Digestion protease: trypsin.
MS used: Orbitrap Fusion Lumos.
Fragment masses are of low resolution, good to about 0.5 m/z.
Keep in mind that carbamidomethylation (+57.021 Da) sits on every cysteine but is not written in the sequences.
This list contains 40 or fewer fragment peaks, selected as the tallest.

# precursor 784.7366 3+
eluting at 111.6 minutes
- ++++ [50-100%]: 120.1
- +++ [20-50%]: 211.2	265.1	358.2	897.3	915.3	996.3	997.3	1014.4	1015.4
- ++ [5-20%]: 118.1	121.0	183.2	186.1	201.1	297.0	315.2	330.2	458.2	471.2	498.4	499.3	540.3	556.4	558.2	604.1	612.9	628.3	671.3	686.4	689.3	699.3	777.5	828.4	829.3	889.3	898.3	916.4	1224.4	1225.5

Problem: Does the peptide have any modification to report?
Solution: No modification to report.

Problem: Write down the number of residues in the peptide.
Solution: Peptide length = 21 residues.

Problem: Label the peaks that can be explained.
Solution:
- y1 +V, 118.1
- y2 +F, 265.1
- b5, 628.3
- b6 +A, 699.3
- b7 +E, 828.4
- b8 +S, 915.3
- b8^2+, 458.2
- b9 +V, 1014.4
- b10^2+ +P, 556.4
- b11^2+ +I, 612.9
- b12^2+ +F, 686.4
- b8-H2O, 897.3
- b9-H2O, 996.3
- b14-H2O^2+, 777.5
- a6, 671.3
- Imm-F, 120.1
- b7 M+1, 829.3
- b8-H2O M+1, 898.3
- b8 M+1, 916.4
- b9-H2O M+1, 997.3
- b9 M+1, 1015.4

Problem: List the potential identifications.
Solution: LLTHYAESVPIFLSMAEGQFV
How sure: almost certain

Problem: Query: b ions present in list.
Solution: b5, b6, b7, b8, b9, b10, b11 and b12.

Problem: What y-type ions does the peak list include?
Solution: y1 and y2.